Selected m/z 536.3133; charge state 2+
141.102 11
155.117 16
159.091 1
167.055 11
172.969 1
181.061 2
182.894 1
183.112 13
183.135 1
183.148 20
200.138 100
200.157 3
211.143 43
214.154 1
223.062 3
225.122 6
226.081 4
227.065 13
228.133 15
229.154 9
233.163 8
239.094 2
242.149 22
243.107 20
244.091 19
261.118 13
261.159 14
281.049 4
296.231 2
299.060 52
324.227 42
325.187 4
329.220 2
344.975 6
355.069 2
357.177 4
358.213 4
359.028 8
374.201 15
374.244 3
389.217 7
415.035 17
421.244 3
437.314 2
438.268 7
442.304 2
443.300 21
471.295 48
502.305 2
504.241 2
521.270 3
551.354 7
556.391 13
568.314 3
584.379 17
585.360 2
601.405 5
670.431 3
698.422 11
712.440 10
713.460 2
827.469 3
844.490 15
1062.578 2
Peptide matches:
  NIPLLFLQN (high)
Modified residues: none
Formula: C51H82N12O13
Theoretical neutral mass: 1070.6124 Da
Mass error: -0.4 ppm
Protein: Methylcrotonoyl-CoA carboxylase beta chain, mitochondrial (MCCC2, Q9HCC0)
Taxon: Homo sapiens
Precursor neutral mass: 1070.612 Da
Peak annotations:
200.138 → a2
228.133 → b2
243.107 → y2-H2O
244.091 → y2-NH3
261.118 → y2
324.227 → internal IPL
325.187 → b3
357.177 → y3-NH3
374.201 → y3
374.244 → internal LLF
389.217 → internal FLQ
421.244 → b4-NH3
437.314 → internal IPLL
438.268 → b4
471.295 → internal PLLF
502.305 → internal LFLQ
504.241 → y4-NH3
521.270 → y4
551.354 → b5
584.379 → internal PLLFL
670.431 → a6
698.422 → b6
712.440 → internal PLLFLQ
827.469 → y7-NH3
844.490 → y7

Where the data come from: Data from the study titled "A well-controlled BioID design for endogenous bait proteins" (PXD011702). Biological source: Homo sapiens. The study develops a BioID proximity-labelling design for endogenous p53 in which a T2A-BirA* module is knocked into the TP53 locus and a base editor converts T2A cleavage into a p53-BirA* fusion, giving isogenic control and bait populations. Endogenous-design samples are compared with forced overexpression of p53-BirA* and parental controls by label-free quantification after doxorubicin treatment, in biological triplicate. Sample conditions: strain: HCT116; material: cells; treatment: doxorubicin and biotin; dose: doxorubicin 1 µM; biotin 50 µM; time: 24 h; medium: McCoy's 5A with dialyzed FBS; extract: streptavidin enrichment of biotinylated proteins. The protease used was trypsin. What were the spectra measured on? Q Exactive. Where isotope peaks gave a fragment's charge, it was converted to its singly charged m/z.